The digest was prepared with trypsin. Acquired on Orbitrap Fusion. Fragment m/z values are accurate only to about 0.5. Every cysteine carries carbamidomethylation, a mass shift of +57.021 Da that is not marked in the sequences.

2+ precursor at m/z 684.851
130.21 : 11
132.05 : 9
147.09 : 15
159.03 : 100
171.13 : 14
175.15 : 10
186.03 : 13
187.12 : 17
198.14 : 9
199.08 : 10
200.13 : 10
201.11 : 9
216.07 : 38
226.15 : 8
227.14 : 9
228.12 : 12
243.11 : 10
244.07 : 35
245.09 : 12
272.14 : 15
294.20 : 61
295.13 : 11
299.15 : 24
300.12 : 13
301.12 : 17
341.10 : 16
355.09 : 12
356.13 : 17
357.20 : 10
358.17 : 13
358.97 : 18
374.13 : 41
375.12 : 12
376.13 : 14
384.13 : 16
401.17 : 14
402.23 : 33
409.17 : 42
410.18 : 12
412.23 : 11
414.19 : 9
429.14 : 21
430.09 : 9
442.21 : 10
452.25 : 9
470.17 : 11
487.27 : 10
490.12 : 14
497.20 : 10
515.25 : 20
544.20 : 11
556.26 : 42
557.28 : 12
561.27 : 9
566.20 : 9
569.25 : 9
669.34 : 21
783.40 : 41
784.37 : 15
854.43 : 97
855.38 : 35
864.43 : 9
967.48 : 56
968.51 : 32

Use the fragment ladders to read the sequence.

The uncharged mass of the precursor at m/z 684.851 (2+) is 1367.687 Da.

Take water plus a proton (19.018) as the start and read the y series from the C-terminus:
y1 147.09: +128.07 = K/Q
y2 294.20: +147.11 = F
y3 409.17: +114.97 = D
y4 556.26: +147.09 = F
y5 669.34: +113.08 = L/I
y6 783.40: +114.06 = N
y7 854.43: +71.03 = A
y8 967.48: +113.05 = L/I
Last y ion to whole peptide (MH+): 401.21 = a gap, left open

In the b series, reading runs from the N-terminus and begins at a proton (1.007):
b? 216.07: +215.06 = a gap that may be K/Q + S, or N + T (this step gives no order)
b? 402.23: +186.16 = W
b? 515.25: +113.02 = L/I

The steps fix <gap 215.06>WLANLFDF(K/Q), where a mass stands for residues that they leave open. Any L could be I.

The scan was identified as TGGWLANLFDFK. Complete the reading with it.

215.06: TGG, 215.091 by calculation
Its calculated mass is 1367.687 Da, and the precursor gives 1367.687.

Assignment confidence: confident, 99%
Fragment annotation: 854.43 [y(7)], 294.20 [y(2)], 967.48 [y(8)], 556.26 [y(4)], 409.17 [y(3)], 374.13 [a(4)], 783.40 [y(6)], 216.07 [b(3)], 855.38 [y(7) M+1], 402.23 [b(4)], 968.51 [y(8) M+1], 669.34 [y(5)], 515.25 [b(5)], 384.13 [b(4)-H2O], 147.09 [y(1)], 784.37 [y(6) M+1], 557.28 [y(4) M+1], 410.18 [y(3) M+1], 497.20 [b(5)-H2O], 487.27 [a(5)], 198.14 [b(3)-H2O]